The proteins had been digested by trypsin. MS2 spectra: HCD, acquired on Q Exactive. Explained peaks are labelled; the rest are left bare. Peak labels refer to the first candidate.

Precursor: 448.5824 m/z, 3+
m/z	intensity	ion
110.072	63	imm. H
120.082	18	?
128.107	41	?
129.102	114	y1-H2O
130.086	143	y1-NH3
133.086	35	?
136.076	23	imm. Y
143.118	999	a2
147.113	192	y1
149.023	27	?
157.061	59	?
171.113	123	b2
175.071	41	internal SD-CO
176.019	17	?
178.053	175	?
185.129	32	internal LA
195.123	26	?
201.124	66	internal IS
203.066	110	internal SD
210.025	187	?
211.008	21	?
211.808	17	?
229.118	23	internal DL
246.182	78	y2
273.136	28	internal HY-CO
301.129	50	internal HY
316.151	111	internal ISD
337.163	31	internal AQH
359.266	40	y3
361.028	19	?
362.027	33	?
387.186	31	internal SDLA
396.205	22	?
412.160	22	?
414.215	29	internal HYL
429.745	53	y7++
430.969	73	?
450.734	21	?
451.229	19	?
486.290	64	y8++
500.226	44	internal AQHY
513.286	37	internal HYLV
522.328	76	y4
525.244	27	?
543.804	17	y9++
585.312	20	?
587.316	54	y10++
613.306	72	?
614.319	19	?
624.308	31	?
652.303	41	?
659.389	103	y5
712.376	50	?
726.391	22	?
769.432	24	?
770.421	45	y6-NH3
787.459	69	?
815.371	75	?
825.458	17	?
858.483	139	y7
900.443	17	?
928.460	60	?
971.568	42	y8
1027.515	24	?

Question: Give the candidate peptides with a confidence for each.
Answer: GISDLAQHYLVK
Confidence: very high
Other possibilities: none found

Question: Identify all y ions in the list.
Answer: y1, y2, y3, y4, y5, y7, y8, y9 and y10.

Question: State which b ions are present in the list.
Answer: b2.

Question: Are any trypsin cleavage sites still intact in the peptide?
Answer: Missed cleavages: none.